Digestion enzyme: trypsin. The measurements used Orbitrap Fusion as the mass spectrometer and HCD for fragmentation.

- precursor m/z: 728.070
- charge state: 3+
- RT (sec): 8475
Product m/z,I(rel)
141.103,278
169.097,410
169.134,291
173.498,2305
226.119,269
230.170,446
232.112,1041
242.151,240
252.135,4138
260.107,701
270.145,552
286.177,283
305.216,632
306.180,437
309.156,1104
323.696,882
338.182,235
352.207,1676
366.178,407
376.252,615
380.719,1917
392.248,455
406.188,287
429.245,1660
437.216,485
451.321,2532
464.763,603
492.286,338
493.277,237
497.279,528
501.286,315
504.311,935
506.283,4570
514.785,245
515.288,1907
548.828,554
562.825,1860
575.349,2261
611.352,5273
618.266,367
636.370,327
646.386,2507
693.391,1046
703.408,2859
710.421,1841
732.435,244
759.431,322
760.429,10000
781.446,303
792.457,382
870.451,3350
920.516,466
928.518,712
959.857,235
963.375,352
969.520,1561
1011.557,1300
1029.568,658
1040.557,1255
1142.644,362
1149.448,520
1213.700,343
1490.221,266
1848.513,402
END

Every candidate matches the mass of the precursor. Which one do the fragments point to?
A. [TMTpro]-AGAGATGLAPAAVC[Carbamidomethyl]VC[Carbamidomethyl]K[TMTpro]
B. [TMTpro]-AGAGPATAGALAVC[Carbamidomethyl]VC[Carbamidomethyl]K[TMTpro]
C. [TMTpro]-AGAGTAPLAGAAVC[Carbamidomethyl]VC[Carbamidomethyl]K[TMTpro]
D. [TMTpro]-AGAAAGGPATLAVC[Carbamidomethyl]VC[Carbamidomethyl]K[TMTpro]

Candidate D.

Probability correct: 99%
Identified fragments: internal-PA-CO 141.103; internal-PA 169.097; internal-GPA 226.119; internal-VC[Carbamidomethyl]-CO 232.112; internal-PAT-H2O 252.135; internal-VC[Carbamidomethyl] 260.107; internal-PAT 270.145; internal-ATL 286.177; intact tag 305.216; y2 2+ 306.180; b1 376.252; y1 451.321; b3 504.311; b4 575.349; y2 611.352; b5 646.386; y3-NH3 693.391; b6 703.408; y3 710.421; a7 732.435; b7 760.429; y4 870.451; b9 928.518; y5 969.520; b10-H2O 1011.557; b10 1029.568; y6 1040.557; b11 1142.644; b12 1213.700